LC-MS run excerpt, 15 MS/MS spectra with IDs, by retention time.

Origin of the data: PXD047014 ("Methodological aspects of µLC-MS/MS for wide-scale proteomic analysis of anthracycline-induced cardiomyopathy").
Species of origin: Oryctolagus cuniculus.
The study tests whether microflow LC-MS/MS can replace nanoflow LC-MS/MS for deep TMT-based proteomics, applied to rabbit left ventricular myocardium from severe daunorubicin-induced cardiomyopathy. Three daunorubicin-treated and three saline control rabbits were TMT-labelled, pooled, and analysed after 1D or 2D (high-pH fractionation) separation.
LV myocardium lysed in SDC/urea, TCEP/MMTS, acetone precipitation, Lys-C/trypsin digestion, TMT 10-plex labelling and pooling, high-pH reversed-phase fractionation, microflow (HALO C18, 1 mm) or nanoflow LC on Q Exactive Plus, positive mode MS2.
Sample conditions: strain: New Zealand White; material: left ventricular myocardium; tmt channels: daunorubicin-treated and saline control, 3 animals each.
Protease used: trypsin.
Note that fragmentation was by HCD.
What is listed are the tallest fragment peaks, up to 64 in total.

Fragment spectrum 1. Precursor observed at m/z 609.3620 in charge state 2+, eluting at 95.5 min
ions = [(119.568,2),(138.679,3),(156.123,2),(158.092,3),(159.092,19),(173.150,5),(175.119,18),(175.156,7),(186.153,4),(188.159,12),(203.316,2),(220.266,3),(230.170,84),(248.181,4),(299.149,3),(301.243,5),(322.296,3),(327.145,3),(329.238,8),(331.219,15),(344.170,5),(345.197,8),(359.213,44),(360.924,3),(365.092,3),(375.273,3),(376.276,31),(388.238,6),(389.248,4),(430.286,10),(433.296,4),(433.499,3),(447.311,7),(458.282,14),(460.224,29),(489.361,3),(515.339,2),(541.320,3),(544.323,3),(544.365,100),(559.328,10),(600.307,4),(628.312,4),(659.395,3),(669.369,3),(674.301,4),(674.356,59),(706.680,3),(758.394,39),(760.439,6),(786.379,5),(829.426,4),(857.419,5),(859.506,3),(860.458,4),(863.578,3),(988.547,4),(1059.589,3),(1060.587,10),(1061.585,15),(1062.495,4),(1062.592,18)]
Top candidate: [TMT6plex]-EVTDPAK[TMT6plex] - firm, 99%
Annotation: y3 544.365 | intact tag 230.170 | b4 674.356 | b1 359.213 | y1 376.276 | a1 331.219 | b2 458.282 | a2 430.286 | b3 559.328 | y2 447.311 | y5 760.439 | y4 659.395 | y6 859.506 | b3-H2O 541.320

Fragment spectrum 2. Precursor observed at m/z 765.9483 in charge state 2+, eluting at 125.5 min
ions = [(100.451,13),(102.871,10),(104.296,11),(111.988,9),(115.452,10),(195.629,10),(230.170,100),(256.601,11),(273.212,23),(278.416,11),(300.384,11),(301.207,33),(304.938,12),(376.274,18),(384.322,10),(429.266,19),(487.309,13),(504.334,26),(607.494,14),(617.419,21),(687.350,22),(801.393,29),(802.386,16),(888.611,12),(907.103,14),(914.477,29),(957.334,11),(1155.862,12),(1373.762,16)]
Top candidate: [TMT6plex]-AQEENIIQK[TMT6plex] - firm, 99%
Annotation: intact tag 230.170 | b1 301.207 | b5 801.393 | b6 914.477 | y2 504.334 | a1 273.212 | b4 687.350 | y3 617.419 | b2 429.266 | y1 376.274 | y2-NH3 487.309

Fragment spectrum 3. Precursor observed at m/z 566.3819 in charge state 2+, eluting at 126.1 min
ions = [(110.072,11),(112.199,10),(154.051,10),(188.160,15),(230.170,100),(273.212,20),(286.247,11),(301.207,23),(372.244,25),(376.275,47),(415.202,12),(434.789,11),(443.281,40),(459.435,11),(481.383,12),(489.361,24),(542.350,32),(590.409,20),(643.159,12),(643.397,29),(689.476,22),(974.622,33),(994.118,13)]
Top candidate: [TMT6plex]-AAAVTLK[TMT6plex] - good, 85%; else [TMT6plex]-AAAVTIK[TMT6plex] - speculative, 15%
Annotation, taking the likeliest candidate: intact tag 230.170 | y1 376.275 | b3 443.281 | b4 542.350 | b5 643.397 | b2 372.244 | y2 489.361 | b1 301.207 | y4 689.476 | y3 590.409 | a1 273.212

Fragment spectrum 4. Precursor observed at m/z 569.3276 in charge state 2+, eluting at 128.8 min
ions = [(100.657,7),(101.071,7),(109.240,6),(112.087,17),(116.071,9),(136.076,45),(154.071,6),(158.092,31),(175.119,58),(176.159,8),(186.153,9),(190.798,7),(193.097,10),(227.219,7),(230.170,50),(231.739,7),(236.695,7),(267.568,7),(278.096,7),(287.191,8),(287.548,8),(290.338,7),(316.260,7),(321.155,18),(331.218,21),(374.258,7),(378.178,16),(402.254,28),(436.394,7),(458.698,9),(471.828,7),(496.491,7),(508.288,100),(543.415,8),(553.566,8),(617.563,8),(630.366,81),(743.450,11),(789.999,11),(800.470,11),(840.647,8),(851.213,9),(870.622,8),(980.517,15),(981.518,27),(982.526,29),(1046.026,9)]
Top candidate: [TMT6plex]-TAIDLGYR - firm, 99%
Annotation: y4 508.288 | b4 630.366 | y1 175.119 | intact tag 230.170 | Y immonium 136.076 | y1-NH3 158.092 | b2 402.254 | b1 331.218 | y2-NH3 321.155 | R-NH3 immonium 112.087 | y3-NH3 378.178 | b6 800.470 | b5 743.450 | a2 374.258

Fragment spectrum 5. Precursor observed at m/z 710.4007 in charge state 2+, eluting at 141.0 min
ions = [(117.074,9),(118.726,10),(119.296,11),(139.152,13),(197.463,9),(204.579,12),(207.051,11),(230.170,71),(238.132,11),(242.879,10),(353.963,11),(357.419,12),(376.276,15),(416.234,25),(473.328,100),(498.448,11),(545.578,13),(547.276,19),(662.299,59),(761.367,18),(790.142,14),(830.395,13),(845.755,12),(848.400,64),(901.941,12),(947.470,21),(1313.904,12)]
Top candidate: [TMT6plex]-GEMDVSVPK[TMT6plex] - firm, 99%
Annotation: y2 473.328 | intact tag 230.170 | b6 848.400 | b4 662.299 | b2 416.234 | b7 947.470 | b3 547.276 | b5 761.367 | y1 376.276 | b6-H2O 830.395

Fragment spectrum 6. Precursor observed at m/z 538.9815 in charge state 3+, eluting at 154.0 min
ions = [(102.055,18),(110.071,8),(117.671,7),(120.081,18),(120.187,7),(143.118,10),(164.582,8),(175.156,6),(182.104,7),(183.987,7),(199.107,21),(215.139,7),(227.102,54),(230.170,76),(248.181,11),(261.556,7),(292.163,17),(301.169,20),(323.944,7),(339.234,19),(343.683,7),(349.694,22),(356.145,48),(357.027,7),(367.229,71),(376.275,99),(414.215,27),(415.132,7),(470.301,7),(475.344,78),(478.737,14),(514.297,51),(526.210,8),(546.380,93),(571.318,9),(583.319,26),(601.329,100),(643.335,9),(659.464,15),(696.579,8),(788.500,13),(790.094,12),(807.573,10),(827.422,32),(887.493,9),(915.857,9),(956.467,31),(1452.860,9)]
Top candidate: [TMT6plex]-HFSPEEIAVK[TMT6plex] - firm, 99%
Annotation: b3 601.329 | y1 376.275 | y3 546.380 | y2 475.344 | intact tag 230.170 | b1 367.229 | internal-PE 227.102 | b2 514.297 | internal-PEE 356.145 | b5 827.422 | b6 956.467 | b5++ 414.215 | b3-H2O 583.319 | b4++ 349.694 | internal-PE-CO 199.107 | b3++ 301.169 | a1 339.234 | E immonium 102.055 | F immonium 120.081 | b3-H2O++ 292.163 | y4 659.464 | b6++ 478.737 | y5 788.500 | H immonium 110.071

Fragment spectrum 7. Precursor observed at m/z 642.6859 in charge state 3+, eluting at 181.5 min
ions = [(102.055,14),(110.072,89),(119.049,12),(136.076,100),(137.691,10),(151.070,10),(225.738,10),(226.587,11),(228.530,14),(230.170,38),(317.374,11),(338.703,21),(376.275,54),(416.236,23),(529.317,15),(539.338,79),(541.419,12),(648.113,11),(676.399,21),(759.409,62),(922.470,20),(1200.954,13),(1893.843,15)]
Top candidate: [TMT6plex]-ADLTEYLSQHYK[TMT6plex] - firm, 99%
Annotation: Y immonium 136.076 | H immonium 110.072 | y2 539.338 | b5 759.409 | y1 376.275 | intact tag 230.170 | b2 416.236 | y3++ 338.703 | y3 676.399 | b6 922.470 | b3 529.317 | E immonium 102.055

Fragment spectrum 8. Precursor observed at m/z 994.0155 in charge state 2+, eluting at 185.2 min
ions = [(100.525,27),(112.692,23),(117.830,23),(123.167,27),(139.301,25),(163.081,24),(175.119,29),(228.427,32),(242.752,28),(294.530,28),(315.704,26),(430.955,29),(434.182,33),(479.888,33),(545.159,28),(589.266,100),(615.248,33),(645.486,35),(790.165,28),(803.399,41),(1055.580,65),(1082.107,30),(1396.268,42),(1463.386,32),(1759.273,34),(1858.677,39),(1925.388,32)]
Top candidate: [TMT6plex]-DEDITEPQSILAAAER - good, 90%
Annotation: b3 589.266 | y10 1055.580 | b5 803.399 | y1 175.119

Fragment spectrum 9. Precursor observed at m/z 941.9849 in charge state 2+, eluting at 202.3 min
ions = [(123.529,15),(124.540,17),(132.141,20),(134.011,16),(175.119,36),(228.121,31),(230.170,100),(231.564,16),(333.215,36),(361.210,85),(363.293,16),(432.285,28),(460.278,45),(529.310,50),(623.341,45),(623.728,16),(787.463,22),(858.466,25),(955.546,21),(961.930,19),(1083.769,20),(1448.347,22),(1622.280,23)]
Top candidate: [TMT6plex]-MVYWTDISEPSIGR - good, 90%
Annotation: intact tag 230.170 | b1 361.210 | y5 529.310 | b2 460.278 | b3 623.341 | y1 175.119 | a1 333.215 | a2 432.285 | y8 858.466

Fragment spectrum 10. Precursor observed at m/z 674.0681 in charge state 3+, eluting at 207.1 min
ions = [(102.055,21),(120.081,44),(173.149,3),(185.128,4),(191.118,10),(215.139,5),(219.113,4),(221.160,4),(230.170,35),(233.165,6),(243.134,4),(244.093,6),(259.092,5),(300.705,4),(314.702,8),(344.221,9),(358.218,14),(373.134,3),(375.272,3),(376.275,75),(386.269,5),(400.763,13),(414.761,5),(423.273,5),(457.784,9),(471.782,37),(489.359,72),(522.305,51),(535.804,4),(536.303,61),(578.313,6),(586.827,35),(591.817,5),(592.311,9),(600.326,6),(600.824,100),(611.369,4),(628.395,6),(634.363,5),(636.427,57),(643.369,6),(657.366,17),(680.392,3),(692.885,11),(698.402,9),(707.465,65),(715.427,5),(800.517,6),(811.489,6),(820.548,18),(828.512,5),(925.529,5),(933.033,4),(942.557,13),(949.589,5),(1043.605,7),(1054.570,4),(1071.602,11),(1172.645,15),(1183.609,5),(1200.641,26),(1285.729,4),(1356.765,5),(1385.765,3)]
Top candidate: [TMT6plex]-RIESLNEEIAFLK[TMT6plex] - firm, 99%
Annotation: b8++ 600.824 | y1 376.275 | y2 489.359 | y4 707.465 | b7++ 536.303 | y3 636.427 | F immonium 120.081 | b6++ 471.782 | intact tag 230.170 | b8 1200.641 | E immonium 102.055 | y5 820.548 | b9++ 657.366 | a8 1172.645 | b4++ 358.218 | b6 942.557 | b10++ 692.885 | b7 1071.602 | internal-AF-CO 191.118 | b4-NH3 698.402 | b8-NH3++ 592.311 | b3++ 314.702 | a7 1043.605 | internal-NE 244.093 | b5-NH3 811.489 | a5 800.517 | b3 628.395 | b1 386.269 | b5 828.512 | b5++ 414.761 | b4 715.427 | b8-NH3 1183.609 | b6-NH3 925.529 | internal-IE-CO 215.139 | internal-EE 259.092 | y6 949.589 | b8-H2O++ 591.817 | internal-AF 219.113 | b7-NH3 1054.570 | internal-IA 185.128 | b3-NH3 611.369 | internal-IE 243.134 | internal-NEE 373.134

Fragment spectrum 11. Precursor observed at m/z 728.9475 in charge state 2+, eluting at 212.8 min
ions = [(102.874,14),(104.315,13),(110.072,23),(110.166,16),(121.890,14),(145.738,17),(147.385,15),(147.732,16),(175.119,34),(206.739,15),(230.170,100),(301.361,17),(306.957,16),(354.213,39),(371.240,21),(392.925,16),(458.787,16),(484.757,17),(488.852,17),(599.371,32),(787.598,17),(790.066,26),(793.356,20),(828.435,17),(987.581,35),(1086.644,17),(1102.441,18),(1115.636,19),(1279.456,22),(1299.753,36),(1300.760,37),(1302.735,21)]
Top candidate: [TMT6plex]-LQQLFQVPVR - good, 90%
Annotation: intact tag 230.170 | y3-NH3 354.213 | b6 987.581 | y1 175.119 | b3 599.371 | y3 371.240 | b7 1086.644

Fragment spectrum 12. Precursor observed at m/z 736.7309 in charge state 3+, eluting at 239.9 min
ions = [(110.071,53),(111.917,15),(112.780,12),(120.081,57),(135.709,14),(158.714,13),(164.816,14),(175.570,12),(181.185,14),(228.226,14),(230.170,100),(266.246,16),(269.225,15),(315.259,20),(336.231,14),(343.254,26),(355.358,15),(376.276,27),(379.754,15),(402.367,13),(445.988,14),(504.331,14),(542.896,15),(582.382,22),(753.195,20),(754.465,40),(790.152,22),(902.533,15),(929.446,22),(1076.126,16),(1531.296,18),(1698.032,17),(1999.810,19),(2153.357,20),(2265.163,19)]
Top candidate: [TMT6plex]-IPAAATFIQHEC[Methylthio]FQK[TMT6plex] - good, 90%
Annotation: intact tag 230.170 | F immonium 120.081 | H immonium 110.071 | b6 754.465 | y1 376.276 | b1 343.254 | b4 582.382 | y5 929.446 | a1 315.259 | y2 504.331

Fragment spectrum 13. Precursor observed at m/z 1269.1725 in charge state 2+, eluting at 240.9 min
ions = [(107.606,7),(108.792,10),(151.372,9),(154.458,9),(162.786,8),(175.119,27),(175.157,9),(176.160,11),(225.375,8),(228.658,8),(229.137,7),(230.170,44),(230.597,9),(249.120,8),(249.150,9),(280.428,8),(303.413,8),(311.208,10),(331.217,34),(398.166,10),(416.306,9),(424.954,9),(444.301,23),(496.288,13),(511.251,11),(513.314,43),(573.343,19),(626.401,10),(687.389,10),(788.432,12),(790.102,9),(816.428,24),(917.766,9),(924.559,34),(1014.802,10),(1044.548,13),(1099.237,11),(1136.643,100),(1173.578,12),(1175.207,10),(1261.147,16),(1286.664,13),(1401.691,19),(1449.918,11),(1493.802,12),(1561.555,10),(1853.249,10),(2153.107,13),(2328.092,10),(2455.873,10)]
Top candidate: [TMT6plex]-TLENELDELDPDNALLPAGLR - firm, 99%
Annotation: y11 1136.643 | intact tag 230.170 | y5 513.314 | b1 331.217 | y9 924.559 | y1 175.119 | b5 816.428 | b2 444.301 | b10 1401.691 | b3 573.343 | b7 1044.548 | y5-NH3 496.288 | b9 1286.664 | y14 1493.802 | a5 788.432 | b8 1173.578 | internal-PDNAL 511.251 | internal-PDNA 398.166 | b4 687.389 | y6 626.401 | a2 416.306

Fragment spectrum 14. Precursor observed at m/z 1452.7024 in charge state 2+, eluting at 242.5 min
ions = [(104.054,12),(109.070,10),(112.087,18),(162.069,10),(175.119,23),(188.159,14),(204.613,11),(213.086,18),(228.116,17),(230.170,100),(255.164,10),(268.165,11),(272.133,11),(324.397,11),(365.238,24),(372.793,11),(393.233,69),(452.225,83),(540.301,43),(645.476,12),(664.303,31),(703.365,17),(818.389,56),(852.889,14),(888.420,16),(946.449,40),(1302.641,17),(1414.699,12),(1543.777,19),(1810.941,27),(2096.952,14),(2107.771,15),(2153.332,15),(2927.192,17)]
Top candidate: [TMT6plex]-YFYDQC[Methylthio]PAVAGLGPIEQLPDYNR - good, 90%
Annotation: intact tag 230.170 | y3 452.225 | b1 393.233 | b4 818.389 | b2 540.301 | b5 946.449 | y5 664.303 | a1 365.238 | y1 175.119 | internal-PD 213.086 | R-NH3 immonium 112.087 | b3 703.365 | y7-NH3 888.420 | y2-NH3 272.133 | internal-PAV 268.165

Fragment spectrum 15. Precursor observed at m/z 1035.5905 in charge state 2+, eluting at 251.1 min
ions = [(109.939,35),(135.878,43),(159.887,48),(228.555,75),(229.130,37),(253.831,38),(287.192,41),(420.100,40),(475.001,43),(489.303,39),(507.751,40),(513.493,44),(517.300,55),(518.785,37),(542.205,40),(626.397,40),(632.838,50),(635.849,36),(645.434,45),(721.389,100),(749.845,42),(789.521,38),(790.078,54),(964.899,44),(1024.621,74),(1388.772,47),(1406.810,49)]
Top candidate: [TMT6plex]-GMVFGIPDGVLELIPQR - good, 90%
Annotation: b5 721.389 | y9 1024.621 | b3 517.300 | y13 1406.810 | y13-H2O 1388.772 | b1 287.192 | y5 626.397 | a3 489.303